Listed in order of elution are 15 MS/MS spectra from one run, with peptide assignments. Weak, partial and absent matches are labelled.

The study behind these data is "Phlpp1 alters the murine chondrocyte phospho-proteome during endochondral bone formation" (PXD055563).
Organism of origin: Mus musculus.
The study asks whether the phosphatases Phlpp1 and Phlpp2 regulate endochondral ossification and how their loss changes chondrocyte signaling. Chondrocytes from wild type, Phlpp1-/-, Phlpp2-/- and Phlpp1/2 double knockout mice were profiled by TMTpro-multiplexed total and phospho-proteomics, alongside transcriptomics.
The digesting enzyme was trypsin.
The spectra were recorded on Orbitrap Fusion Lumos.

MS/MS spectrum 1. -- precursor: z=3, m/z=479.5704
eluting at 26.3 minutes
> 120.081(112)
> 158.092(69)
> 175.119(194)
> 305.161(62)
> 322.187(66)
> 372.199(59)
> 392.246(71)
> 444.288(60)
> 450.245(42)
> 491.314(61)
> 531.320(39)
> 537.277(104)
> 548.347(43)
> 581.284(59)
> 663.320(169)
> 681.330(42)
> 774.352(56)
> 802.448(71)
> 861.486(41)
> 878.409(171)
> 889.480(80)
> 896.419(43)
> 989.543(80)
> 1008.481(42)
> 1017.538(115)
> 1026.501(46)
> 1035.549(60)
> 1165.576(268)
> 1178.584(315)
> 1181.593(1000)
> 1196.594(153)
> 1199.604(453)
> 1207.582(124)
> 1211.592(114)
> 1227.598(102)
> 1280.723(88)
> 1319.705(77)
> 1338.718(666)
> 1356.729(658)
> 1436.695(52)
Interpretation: (+304.21)-RSQGS(+79.97)SQFR
Posterior probability: 0.95
Peak identities: 120.081 (imm F) | 158.092 (y1-NH3) | 175.119 (y1) | 305.161 (y2-NH3) | 322.187 (y2) | 450.245 (y3) | 531.320 (b2-NH3) | 537.277 (y4) | 548.347 (b2) | 663.320 (y6-H3PO4) | 802.448 (b5-H3PO4) | 878.409 (y8-H3PO4) | 889.480 (b6-H3PO4) | 1017.538 (b7-H3PO4) | 1436.695 (parent)

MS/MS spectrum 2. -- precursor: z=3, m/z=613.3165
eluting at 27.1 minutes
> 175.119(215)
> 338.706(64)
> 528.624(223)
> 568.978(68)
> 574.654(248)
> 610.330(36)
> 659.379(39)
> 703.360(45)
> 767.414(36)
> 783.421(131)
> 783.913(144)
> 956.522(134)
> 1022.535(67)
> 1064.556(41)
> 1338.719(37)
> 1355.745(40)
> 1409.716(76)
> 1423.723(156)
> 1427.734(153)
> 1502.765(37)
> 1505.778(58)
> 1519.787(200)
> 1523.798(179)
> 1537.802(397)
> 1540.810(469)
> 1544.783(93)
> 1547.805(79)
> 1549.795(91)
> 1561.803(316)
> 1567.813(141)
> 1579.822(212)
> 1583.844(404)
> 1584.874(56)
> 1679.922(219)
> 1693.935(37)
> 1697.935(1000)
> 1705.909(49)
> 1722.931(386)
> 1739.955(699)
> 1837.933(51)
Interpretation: (+304.21)-GTGRPNS(+79.97)PQRLDR
Posterior probability: 0.90
Peak identities: 175.119 (y1) | 338.706 (b4^2+) | 659.379 (b4-NH3) | 767.414 (y6-NH3) | 783.421 (b12-H3PO4^2+) | 956.522 (b7-H3PO4) | 1064.556 (y9-H3PO4) | 1837.933 (parent)

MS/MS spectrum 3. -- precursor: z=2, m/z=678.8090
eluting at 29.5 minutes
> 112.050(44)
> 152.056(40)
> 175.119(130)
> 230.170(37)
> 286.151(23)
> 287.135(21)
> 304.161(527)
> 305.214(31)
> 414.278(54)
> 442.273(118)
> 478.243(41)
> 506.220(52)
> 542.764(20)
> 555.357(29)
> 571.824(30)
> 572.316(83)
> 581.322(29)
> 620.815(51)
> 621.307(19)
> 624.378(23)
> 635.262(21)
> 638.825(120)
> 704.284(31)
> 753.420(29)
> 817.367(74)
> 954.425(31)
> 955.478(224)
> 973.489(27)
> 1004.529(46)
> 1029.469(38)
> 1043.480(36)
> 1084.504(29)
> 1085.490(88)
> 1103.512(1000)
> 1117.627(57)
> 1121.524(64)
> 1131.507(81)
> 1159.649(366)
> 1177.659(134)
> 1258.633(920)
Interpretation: (+304.21)-HIS(+79.97)ESDER
Posterior probability: 0.99
Peak identities: 175.119 (y1) | 286.151 (y2-H2O) | 287.135 (y2-NH3) | 304.161 (y2) | 305.214 (cleaved tag) | 414.278 (a1) | 442.273 (b1) | 478.243 (b6-H3PO4^2+) | 506.220 (y4) | 542.764 (b7-H3PO4^2+) | 555.357 (b2) | 624.378 (b3-H3PO4) | 635.262 (y5) | 704.284 (y6-H3PO4) | 753.420 (b4-H3PO4) | 817.367 (y7-H3PO4) | 955.478 (b6-H3PO4)

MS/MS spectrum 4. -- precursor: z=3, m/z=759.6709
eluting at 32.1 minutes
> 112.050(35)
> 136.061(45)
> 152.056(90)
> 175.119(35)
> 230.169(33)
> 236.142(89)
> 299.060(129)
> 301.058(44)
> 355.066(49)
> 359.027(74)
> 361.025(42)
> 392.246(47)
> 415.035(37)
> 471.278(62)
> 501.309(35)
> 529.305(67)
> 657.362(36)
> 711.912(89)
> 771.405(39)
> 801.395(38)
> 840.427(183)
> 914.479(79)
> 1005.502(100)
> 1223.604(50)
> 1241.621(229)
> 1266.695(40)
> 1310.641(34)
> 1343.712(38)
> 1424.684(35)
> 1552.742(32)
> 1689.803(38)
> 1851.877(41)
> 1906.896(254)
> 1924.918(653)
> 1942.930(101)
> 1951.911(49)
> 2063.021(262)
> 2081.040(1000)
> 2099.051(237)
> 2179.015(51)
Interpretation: (+304.21)-SHQNS(+79.97)PTELNTDRAS(+79.97)R
Posterior probability: 0.98
Peak identities: 175.119 (y1) | 236.142 (y4-H3PO4^2+) | 392.246 (b1) | 471.278 (y4-H3PO4) | 501.309 (a2) | 529.305 (b2) | 657.362 (b3) | 771.405 (b4) | 801.395 (y7-H3PO4) | 840.427 (b5-H3PO4) | 914.479 (y8-H3PO4) | 1241.621 (y11-H3PO4)

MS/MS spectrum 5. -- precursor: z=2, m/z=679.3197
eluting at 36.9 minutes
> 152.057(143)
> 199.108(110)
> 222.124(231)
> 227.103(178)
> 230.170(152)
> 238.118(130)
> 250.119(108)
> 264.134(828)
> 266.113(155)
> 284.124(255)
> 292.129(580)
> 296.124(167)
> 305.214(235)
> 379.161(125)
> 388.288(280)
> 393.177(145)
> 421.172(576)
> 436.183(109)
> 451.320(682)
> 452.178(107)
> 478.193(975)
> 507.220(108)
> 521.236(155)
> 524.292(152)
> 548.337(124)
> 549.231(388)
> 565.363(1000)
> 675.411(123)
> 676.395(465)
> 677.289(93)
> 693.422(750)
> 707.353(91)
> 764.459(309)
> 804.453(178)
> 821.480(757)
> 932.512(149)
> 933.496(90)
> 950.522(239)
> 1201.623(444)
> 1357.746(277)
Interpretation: (+42.01)-TS(+79.97)PEGAQNK(+304.21)
Posterior probability: 0.85
Other possibilities: (+42.01)-T(+79.97)SPEGAQNK(+304.21) - 0.10
Peak identities for the leading candidate: 199.108 (internal PE-CO) | 227.103 (internal PE) | 266.113 (internal PEG-H2O) | 284.124 (internal PEG) | 305.214 (cleaved tag) | 451.320 (y1) | 524.292 (y7^2+) | 548.337 (y2-NH3) | 565.363 (y2) | 675.411 (y3-H2O) | 676.395 (y3-NH3) | 693.422 (y3) | 764.459 (y4) | 804.453 (y5-NH3) | 821.480 (y5) | 932.512 (y6-H2O) | 933.496 (y6-NH3) | 950.522 (y6)

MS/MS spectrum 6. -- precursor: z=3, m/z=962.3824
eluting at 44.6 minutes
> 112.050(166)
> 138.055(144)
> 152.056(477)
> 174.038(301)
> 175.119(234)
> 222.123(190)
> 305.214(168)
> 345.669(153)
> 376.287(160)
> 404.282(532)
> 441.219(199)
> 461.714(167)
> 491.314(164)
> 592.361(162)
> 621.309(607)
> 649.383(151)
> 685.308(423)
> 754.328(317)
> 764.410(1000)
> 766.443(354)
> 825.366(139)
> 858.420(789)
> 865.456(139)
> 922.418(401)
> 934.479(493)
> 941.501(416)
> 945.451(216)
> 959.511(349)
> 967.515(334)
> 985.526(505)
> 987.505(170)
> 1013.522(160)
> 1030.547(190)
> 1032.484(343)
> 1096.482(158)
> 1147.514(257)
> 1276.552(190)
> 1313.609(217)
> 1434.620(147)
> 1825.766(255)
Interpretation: (+304.21)-VSTGDTS(+79.97)PC(+57.02)GTEDSSPAS(+79.97)PM(+15.99)HER
Posterior probability: 0.95
Peak identities: 175.119 (y1) | 305.214 (cleaved tag) | 376.287 (a1) | 404.282 (b1) | 441.219 (y3) | 461.714 (y8-H3PO4^2+) | 491.314 (b2) | 592.361 (b3) | 621.309 (y5-CH4SO) | 649.383 (b4) | 685.308 (y5) | 754.328 (y6-H3PO4) | 764.410 (b5) | 825.366 (y7-H3PO4) | 865.456 (b6) | 922.418 (y8-H3PO4) | 934.479 (b7-H3PO4) | 1096.482 (y10-H3PO4)

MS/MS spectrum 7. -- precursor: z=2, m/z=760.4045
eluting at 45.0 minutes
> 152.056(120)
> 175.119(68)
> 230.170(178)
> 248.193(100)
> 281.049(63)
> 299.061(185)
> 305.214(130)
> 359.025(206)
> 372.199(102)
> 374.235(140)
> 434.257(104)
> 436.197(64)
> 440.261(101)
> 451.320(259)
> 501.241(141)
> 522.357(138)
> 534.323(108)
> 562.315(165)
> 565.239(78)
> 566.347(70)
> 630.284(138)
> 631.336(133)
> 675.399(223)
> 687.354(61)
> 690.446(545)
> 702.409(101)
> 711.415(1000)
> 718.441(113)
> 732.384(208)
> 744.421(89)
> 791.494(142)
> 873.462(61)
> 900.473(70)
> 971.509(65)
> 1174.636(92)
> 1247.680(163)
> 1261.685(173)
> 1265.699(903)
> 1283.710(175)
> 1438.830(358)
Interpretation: (+304.21)-S(+79.97)QETPAAK(+304.21)
Posterior probability: 0.99
Peak identities: 305.214 (cleaved tag) | 451.320 (y1) | 522.357 (y2) | 631.336 (b3-H3PO4) | 690.446 (y4) | 711.415 (parent-H3PO4^2+) | 732.384 (b4-H3PO4) | 791.494 (y5) | 900.473 (b6-H3PO4) | 971.509 (b7-H3PO4)

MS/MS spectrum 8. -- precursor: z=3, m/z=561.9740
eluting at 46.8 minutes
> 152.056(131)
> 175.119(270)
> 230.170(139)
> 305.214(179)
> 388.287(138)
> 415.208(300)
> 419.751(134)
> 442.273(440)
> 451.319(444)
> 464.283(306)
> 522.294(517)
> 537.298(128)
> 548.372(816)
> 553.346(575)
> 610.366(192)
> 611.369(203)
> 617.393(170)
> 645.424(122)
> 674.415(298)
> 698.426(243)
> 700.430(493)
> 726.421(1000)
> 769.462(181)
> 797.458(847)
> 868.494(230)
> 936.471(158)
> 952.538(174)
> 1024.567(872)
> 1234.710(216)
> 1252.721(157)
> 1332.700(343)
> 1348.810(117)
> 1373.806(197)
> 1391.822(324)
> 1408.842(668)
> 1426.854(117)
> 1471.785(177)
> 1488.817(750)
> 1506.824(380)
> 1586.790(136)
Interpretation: (+304.21)-HLGNAATS(+79.97)PK(+304.21)
Posterior probability: 0.95
Peak identities: 305.214 (cleaved tag) | 442.273 (b1) | 451.319 (y1) | 548.372 (y2) | 617.393 (y3-H3PO4) | 698.426 (a4) | 726.421 (b4) | 769.462 (a5) | 797.458 (b5) | 868.494 (b6)

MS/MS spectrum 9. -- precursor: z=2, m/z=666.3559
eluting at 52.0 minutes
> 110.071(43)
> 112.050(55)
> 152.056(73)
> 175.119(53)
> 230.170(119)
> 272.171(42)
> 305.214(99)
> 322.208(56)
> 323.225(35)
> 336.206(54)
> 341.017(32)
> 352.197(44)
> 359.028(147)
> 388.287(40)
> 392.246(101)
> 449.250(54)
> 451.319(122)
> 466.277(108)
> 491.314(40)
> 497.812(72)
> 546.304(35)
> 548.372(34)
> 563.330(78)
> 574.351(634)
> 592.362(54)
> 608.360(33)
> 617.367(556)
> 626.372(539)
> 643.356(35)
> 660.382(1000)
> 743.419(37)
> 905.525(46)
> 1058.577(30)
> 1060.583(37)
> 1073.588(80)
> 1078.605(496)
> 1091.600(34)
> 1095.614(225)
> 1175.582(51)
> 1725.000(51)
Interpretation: (+304.21)-SVT(+79.97)PPPPPR
Posterior probability: 0.99
Peak identities: 175.119 (y1) | 272.171 (y2) | 305.214 (cleaved tag) | 352.197 (y3-NH3) | 392.246 (b1) | 449.250 (y4-NH3) | 466.277 (y4) | 491.314 (b2) | 546.304 (y5-NH3) | 563.330 (y5) | 574.351 (b3-H3PO4) | 617.367 (parent-H3PO4^2+) | 643.356 (y6-NH3) | 660.382 (y6) | 743.419 (y7-H3PO4)

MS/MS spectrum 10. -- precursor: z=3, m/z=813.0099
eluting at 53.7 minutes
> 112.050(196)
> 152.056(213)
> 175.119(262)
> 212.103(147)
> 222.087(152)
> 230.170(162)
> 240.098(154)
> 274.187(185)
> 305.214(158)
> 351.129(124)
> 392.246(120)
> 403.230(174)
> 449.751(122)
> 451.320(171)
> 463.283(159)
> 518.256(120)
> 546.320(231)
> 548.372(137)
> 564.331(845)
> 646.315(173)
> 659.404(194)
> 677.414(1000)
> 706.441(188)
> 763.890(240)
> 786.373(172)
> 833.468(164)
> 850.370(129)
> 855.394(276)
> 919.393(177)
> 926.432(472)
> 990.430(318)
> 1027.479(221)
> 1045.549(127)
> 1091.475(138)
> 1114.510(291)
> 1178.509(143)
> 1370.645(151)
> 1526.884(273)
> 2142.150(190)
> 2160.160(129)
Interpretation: (+304.21)-SATLSS(+79.97)TESTAS(+79.97)GM(+15.99)QDEVR
Posterior probability: 0.65
Other possibilities: (+304.21)-SATLS(+79.97)STESTAS(+79.97)GM(+15.99)QDEVR - 0.25; (+304.21)-SATLSST(+79.97)ESTAS(+79.97)GM(+15.99)QDEVR - 0.10
Peak identities for the leading candidate: 175.119 (y1) | 274.187 (y2) | 305.214 (cleaved tag) | 392.246 (b1) | 403.230 (y3) | 463.283 (b2) | 518.256 (y4) | 546.320 (b3-H2O) | 564.331 (b3) | 646.315 (y5) | 659.404 (b4-H2O) | 677.414 (b4) | 786.373 (y7-CH4SO) | 833.468 (b6-H3PO4) | 850.370 (y7) | 919.393 (y8-H3PO4) | 990.430 (y9-H3PO4) | 1091.475 (y10-H3PO4) | 1178.509 (y11-H3PO4)

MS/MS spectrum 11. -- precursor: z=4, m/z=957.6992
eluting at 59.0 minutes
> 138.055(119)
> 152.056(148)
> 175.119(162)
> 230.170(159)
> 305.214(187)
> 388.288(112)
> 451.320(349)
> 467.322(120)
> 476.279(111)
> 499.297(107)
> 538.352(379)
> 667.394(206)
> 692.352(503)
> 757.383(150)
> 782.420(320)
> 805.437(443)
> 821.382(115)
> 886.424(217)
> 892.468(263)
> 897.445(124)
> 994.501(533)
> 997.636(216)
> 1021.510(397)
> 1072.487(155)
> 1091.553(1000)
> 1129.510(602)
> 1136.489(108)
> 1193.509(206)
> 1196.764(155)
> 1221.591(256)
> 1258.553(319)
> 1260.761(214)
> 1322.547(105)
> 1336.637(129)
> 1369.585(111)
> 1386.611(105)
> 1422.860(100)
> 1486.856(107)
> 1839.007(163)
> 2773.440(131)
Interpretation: (+304.21)-LM(+15.99)K(+304.21)PPS(+79.97)PEHQSPDTQQEGGEEEEAM(+15.99)VAR
Posterior probability: 0.80
Other possibilities: (+304.21)-LM(+15.99)K(+304.21)PPSPEHQS(+79.97)PDTQQEGGEEEEAM(+15.99)VAR - 0.10
Peak identities for the leading candidate: 175.119 (y1) | 305.214 (cleaved tag) | 499.297 (y5-CH4SO) | 757.383 (y7-CH4SO) | 821.382 (y7) | 886.424 (y8-CH4SO) | 997.636 (b3) | 1072.487 (y10-CH4SO) | 1129.510 (y11-CH4SO) | 1136.489 (y10) | 1193.509 (y11) | 1258.553 (y12-CH4SO) | 1260.761 (b6-H3PO4) | 1322.547 (y12) | 1386.611 (y13-CH4SO) | 1486.856 (b8-H3PO4) | 1839.007 (b11-H3PO4)

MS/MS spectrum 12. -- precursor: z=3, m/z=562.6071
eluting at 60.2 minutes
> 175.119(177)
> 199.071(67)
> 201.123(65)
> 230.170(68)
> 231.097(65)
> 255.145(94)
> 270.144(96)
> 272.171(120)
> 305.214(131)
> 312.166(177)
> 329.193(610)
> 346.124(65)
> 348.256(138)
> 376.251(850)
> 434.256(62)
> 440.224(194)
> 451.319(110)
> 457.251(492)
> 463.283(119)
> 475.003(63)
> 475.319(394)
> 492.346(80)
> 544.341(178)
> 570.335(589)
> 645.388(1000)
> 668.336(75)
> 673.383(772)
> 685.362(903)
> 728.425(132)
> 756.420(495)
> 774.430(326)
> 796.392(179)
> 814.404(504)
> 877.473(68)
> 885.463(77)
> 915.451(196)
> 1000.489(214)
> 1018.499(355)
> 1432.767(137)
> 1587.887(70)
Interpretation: (+304.21)-AVS(+79.97)ETEDLQGPR
Posterior probability: 0.99
Peak identities: 175.119 (y1) | 231.097 (internal ET) | 255.145 (y2-NH3) | 272.171 (y2) | 305.214 (cleaved tag) | 312.166 (y3-NH3) | 329.193 (y3) | 346.124 (internal TED) | 348.256 (a1) | 376.251 (b1) | 440.224 (y4-NH3) | 457.251 (y4) | 475.319 (b2) | 544.341 (b3-H3PO4) | 570.335 (y5) | 668.336 (y6-NH3) | 673.383 (b4-H3PO4) | 685.362 (y6) | 774.430 (b5-H3PO4) | 796.392 (y7-H2O) | 814.404 (y7) | 915.451 (y8) | 1018.499 (b7-H3PO4)

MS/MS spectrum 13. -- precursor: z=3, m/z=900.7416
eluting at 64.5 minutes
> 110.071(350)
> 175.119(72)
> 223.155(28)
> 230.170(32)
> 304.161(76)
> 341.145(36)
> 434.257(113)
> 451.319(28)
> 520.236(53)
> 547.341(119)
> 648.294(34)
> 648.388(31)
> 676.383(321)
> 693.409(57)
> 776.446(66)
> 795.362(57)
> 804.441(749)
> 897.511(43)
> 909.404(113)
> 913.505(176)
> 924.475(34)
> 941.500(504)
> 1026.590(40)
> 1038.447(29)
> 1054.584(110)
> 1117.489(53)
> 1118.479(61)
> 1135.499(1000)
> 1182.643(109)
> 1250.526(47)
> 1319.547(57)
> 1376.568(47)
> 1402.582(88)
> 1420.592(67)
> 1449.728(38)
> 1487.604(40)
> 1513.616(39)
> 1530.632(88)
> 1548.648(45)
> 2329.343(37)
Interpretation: (+304.21)-ELEQHIQTS(+79.97)DPENFQSEER
Posterior probability: 0.90
Other possibilities: (+304.21)-ELEQHIQT(+79.97)SDPENFQSEER - 0.10
Peak identities for the leading candidate: 110.071 (imm H) | 175.119 (y1) | 304.161 (y2) | 341.145 (internal PEN) | 434.257 (b1) | 520.236 (y4) | 547.341 (b2) | 648.294 (y5) | 648.388 (a3) | 676.383 (b3) | 776.446 (a4) | 795.362 (y6) | 804.441 (b4) | 909.404 (y7) | 913.505 (a5) | 924.475 (b5-NH3) | 941.500 (b5) | 1026.590 (a6) | 1038.447 (y8) | 1054.584 (b6) | 1117.489 (y9-H2O) | 1118.479 (y9-NH3) | 1135.499 (y9) | 1182.643 (b7) | 1250.526 (y10) | 1319.547 (y11-H3PO4) | 1420.592 (y12-H3PO4) | 1548.648 (y13-H3PO4)

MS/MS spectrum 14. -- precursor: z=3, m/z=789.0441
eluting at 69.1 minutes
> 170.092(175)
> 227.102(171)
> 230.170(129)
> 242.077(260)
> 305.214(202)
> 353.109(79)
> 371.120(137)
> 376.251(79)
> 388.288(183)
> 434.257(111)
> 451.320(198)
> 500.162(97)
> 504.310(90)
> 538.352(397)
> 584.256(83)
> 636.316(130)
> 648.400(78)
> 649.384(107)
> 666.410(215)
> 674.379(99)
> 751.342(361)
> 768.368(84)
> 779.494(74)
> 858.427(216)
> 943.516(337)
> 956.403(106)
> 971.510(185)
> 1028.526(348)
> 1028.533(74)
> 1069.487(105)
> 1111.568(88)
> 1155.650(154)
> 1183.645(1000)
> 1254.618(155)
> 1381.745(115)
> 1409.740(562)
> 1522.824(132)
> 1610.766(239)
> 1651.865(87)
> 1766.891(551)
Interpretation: (+304.21)-AQS(+79.97)TDS(+79.97)LGTSSSLQSK(+304.21)
Posterior probability: 0.55
Other possibilities: (+304.21)-AQST(+79.97)DS(+79.97)LGTSSSLQSK(+304.21) - 0.25; none of these - 0.20
Peak identities for the leading candidate: 305.214 (cleaved tag) | 376.251 (b1) | 451.320 (y1) | 504.310 (b2) | 538.352 (y2) | 648.400 (y3-H2O) | 649.384 (y3-NH3) | 666.410 (y3) | 674.379 (b4-H3PO4) | 779.494 (y4) | 956.403 (b6-H3PO4) | 1069.487 (b7-H3PO4)

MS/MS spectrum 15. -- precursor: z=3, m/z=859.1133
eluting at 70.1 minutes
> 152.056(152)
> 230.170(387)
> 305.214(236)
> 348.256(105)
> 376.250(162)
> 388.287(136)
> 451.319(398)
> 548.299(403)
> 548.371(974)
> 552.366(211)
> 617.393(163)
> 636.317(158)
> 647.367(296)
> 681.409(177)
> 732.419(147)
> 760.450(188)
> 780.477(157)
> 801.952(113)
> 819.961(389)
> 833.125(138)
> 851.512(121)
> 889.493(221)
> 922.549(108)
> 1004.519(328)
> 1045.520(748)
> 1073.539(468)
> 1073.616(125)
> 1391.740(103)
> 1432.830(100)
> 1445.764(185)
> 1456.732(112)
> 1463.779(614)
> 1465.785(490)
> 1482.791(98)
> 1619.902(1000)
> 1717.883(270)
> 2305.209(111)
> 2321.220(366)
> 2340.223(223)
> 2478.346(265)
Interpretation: (+304.21)-SEDRPSS(+79.97)PQVSVAAVETK(+304.21)
Posterior probability: 0.80
Other possibilities: (+304.21)-SEDRPS(+79.97)SPQVSVAAVETK(+304.21) - 0.15
Peak identities for the leading candidate: 305.214 (cleaved tag) | 451.319 (y1) | 552.366 (y2) | 636.317 (b3) | 681.409 (y3) | 780.477 (y4) | 851.512 (y5) | 922.549 (y6) | 1045.520 (b7-H3PO4) | 1432.830 (y11) | 1456.732 (b11-H3PO4)